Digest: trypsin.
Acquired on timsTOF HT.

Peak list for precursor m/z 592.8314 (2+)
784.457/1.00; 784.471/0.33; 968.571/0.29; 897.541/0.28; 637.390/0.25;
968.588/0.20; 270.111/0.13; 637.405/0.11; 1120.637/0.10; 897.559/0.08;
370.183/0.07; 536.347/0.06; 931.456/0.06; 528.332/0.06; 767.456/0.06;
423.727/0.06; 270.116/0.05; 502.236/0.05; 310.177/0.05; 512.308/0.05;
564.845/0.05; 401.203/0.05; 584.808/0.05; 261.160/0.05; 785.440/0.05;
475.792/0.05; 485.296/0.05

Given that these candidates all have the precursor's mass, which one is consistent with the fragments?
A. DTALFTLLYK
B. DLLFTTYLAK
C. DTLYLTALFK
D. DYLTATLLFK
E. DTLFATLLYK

A. Number of matched b and y ions: 7 for A, 0 for B, 1 for C, 0 for D and 4 for E.

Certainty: 99%
Peak labels: 310.177 y2 | 536.347 y4 | 637.390 y5 | 784.457 y6 | 897.541 y7 | 968.588 y8 | 401.203 b4 | 475.792 y8-H2O^2 | 270.111 b3-H2O | 261.160 internal-LF